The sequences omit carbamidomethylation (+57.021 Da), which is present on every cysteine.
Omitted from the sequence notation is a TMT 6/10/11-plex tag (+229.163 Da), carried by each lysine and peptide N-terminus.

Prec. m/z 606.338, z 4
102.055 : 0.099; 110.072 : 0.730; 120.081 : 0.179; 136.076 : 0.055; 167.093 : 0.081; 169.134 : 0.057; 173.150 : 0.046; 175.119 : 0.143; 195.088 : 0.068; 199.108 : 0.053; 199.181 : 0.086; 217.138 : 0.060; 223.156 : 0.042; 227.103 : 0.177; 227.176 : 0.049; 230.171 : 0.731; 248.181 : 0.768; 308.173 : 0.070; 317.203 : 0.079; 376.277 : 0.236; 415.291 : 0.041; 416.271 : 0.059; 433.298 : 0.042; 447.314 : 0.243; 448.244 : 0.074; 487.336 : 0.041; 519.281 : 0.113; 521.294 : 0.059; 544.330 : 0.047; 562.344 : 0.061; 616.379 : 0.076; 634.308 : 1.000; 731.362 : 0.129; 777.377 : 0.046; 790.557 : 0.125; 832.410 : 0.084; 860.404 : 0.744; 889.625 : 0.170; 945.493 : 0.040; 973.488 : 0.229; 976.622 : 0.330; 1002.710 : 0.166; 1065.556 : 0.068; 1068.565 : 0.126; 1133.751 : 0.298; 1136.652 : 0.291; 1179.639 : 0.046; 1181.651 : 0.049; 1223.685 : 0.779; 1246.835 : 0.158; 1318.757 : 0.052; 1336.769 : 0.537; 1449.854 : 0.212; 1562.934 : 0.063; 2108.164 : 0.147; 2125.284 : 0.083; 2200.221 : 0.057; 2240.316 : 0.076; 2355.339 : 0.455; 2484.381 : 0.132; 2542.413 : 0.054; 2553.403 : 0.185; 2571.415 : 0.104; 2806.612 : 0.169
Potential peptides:
1) SMADPELLLSCGKDAK - 99%
Calculated monoisotopic mass: 2421.3216 Da
Bonds covered: 14 of 15
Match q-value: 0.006
Organism: Homo sapiens
Neutral mass: 2421.323 Da
Termini: one end was not made by the enzyme
Ions assigned:
E immonium 102.055
int PE-CO 199.108
int LL-CO 199.181
int PE 227.103
int LL 227.176
cleaved tag 230.171
b1+ 317.203
y1+ 376.277
int GK 415.291
y2+ 447.314
b2+ 448.244
b3+ 519.281
y3-H2O+ 544.330
y3+ 562.344
b4+ 634.308
b5+ 731.362
a6+ 832.410
b6+ 860.404
a7+ 945.493
b7+ 973.488
y5+ 976.622
b8-H2O+ 1068.565
y6+ 1136.652
b9-H2O+ 1181.651
y7+ 1223.685
y8-H2O+ 1318.757
y8+ 1336.769
y9+ 1449.854
y10+ 1562.934

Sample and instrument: The sample material stems from Homo sapiens. Conditions of this sample: strain: iPSC line with NKX2-1 GFP and SFTPC tdTomato reporters; material: iPSC-derived alveolar epithelial type 2 cells; genotype: doxycycline-inducible KRAS G12D in AAVS1; extract: whole proteome; tmt mix: doxycycline vs vehicle. Protein digestion was performed with trypsin. Spectra were acquired on Q Exactive HF-X. Processing: isotope clusters collapsed and converted to charge 1; other peaks left as measured.